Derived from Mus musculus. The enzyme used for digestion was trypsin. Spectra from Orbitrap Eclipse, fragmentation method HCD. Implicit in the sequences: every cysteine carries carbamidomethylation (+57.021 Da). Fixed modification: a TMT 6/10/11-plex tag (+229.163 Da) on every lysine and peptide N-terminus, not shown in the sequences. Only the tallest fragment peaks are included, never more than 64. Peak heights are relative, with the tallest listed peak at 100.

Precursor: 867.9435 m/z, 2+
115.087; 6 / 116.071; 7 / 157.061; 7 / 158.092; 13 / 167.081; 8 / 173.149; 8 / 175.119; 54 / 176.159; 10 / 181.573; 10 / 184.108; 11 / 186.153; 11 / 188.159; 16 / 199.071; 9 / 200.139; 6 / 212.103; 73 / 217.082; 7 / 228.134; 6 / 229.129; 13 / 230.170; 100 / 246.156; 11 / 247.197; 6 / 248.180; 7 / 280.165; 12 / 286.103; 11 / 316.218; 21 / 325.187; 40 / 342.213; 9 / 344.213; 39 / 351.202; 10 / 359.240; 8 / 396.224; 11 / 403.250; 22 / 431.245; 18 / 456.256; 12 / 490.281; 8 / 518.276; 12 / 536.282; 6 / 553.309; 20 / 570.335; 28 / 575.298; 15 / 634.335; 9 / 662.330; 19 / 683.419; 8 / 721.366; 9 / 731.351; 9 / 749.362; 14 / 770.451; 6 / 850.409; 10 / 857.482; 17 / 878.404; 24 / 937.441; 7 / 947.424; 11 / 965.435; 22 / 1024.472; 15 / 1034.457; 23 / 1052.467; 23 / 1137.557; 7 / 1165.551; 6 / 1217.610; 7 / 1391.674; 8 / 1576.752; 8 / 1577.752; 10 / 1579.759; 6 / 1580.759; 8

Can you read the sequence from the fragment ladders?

A neutral mass of 1733.872 Da follows from the precursor at m/z 867.9435 with charge 2+.

From a start of water plus a proton (19.018), the y ions read from the C-terminal end:
y1 175.119: +156.101 = R
y2 246.156: +71.037 = A
y3 359.240: +113.084 = L/I
y5 570.335: +211.095 = tentatively N + P, order unknown
y6 683.419: +113.084 = L/I
y7 770.451: +87.032 = S
y8 857.482: +87.031 = S
y? 1217.610: +360.128 = residues not identified by this step
y? 1391.674: +174.064 = a gap consistent with S + S
From the final y ion to the whole peptide (MH+): 343.21 = N with the terminal +229.16

b ions read from the N-terminal end; the starting point is a proton (1.007):
b1 344.213: +343.206 = N with the terminal +229.16
b2 431.245: +87.032 = S
b3 518.276: +87.031 = S
b4 575.298: +57.022 = G
b5 662.330: +87.032 = S
b6 749.362: +87.032 = S
b7 878.404: +129.042 = E
b8 965.435: +87.031 = S
b9 1052.467: +87.032 = S
b10 1165.551: +113.084 = L/I

These singly charged ions give only part of the sequence: NSSGSSESSL<211.095>LAR. Each L may be isoleucine.

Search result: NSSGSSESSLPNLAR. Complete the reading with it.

The gap of 211.095 is PN, calculated 211.096.
Its calculated mass is 1733.875 Da, and the precursor gives 1733.872.

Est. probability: 99%
Peaks accounted for: 158.092 -> y1-NH3; 175.119 -> y1; 184.108 -> int(PN-CO); 199.071 -> int(SE-H2O); 200.139 -> int(NL-CO); 212.103 -> int(PN); 217.082 -> int(SE); 228.134 -> int(NL); 229.129 -> y2-NH3; 230.170 -> whole tag; 246.156 -> y2; 316.218 -> a1; 325.187 -> int(LPN); 342.213 -> y3-NH3; 344.213 -> b1; 359.240 -> y3; 396.224 -> int(PNLA); 403.250 -> a2; 431.245 -> b2; 456.256 -> y4-NH3; 490.281 -> a3; 518.276 -> b3; 553.309 -> y5-NH3; 570.335 -> y5; 575.298 -> b4; 634.335 -> a5; 662.330 -> b5; 683.419 -> y6; 721.366 -> a6; 731.351 -> b6-H2O; 749.362 -> b6; 770.451 -> y7; 850.409 -> a7; 857.482 -> y8; 878.404 -> b7; 937.441 -> a8; 947.424 -> b8-H2O; 965.435 -> b8; 1024.472 -> a9; 1034.457 -> b9-H2O; 1052.467 -> b9; 1137.557 -> a10; 1165.551 -> b10; 1217.610 -> y12; 1391.674 -> y14